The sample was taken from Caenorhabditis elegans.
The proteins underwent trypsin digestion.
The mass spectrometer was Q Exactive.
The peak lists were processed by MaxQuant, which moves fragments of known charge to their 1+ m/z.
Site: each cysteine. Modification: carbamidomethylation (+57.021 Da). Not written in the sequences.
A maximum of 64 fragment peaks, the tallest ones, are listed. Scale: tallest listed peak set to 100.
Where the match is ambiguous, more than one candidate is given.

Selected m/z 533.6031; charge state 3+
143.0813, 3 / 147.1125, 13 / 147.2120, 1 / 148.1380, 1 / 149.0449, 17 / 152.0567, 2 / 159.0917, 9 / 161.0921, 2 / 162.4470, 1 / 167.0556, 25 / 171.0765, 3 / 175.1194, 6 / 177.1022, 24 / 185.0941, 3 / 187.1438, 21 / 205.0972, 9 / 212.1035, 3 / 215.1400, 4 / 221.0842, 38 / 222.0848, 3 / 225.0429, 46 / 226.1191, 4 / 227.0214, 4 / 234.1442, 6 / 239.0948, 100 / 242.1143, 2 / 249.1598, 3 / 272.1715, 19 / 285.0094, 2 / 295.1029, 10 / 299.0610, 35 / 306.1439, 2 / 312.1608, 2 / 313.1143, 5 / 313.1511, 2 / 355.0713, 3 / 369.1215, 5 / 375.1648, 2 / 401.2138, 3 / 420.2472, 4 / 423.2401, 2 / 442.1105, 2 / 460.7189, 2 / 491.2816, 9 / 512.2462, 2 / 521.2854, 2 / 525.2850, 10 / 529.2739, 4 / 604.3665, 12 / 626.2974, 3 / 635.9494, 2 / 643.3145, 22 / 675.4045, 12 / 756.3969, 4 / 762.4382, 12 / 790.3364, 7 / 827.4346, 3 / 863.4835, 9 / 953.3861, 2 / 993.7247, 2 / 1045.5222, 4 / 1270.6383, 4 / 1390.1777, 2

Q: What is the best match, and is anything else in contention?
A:
- TINPQSMALNQEPR: confident

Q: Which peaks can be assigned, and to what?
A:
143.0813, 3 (n/a) / 147.1125, 13 (n/a) / 147.2120, 1 (n/a) / 148.1380, 1 (n/a) / 149.0449, 17 (n/a) / 152.0567, 2 (n/a) / 159.0917, 9 (n/a) / 161.0921, 2 (n/a) / 162.4470, 1 (n/a) / 167.0556, 25 (n/a) / 171.0765, 3 (n/a) / 175.1194, 6 (y1) / 177.1022, 24 (n/a) / 185.0941, 3 (n/a) / 187.1438, 21 (a2) / 205.0972, 9 (n/a) / 212.1035, 3 (n/a) / 215.1400, 4 (b2) / 221.0842, 38 (n/a) / 222.0848, 3 (n/a) / 225.0429, 46 (n/a) / 226.1191, 4 (n/a) / 227.0214, 4 (n/a) / 234.1442, 6 (n/a) / 239.0948, 100 (n/a) / 242.1143, 2 (n/a) / 249.1598, 3 (n/a) / 272.1715, 19 (y2) / 285.0094, 2 (n/a) / 295.1029, 10 (n/a) / 299.0610, 35 (n/a) / 306.1439, 2 (n/a) / 312.1608, 2 (b3-NH3) / 313.1143, 5 (n/a) / 313.1511, 2 (y5-H2O 2+) / 355.0713, 3 (n/a) / 369.1215, 5 (n/a) / 375.1648, 2 (n/a) / 401.2138, 3 (y3) / 420.2472, 4 (n/a) / 423.2401, 2 (n/a) / 442.1105, 2 (n/a) / 460.7189, 2 (n/a) / 491.2816, 9 (n/a) / 512.2462, 2 (y4-NH3) / 521.2854, 2 (n/a) / 525.2850, 10 (n/a) / 529.2739, 4 (y4) / 604.3665, 12 (n/a) / 626.2974, 3 (y5-NH3) / 635.9494, 2 (n/a) / 643.3145, 22 (y5) / 675.4045, 12 (n/a) / 756.3969, 4 (y6) / 762.4382, 12 (n/a) / 790.3364, 7 (n/a) / 827.4346, 3 (y7) / 863.4835, 9 (n/a) / 953.3861, 2 (n/a) / 993.7247, 2 (n/a) / 1045.5222, 4 (y9) / 1270.6383, 4 (y11) / 1390.1777, 2 (n/a)

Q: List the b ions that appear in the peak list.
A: b2.

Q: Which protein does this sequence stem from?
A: 26S proteasome non-ATPase regulatory subunit 14 (rpn-11, O76577), residues 164 to 177.

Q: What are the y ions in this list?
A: y1, y2, y3, y4, y5, y6, y7, y9 and y11.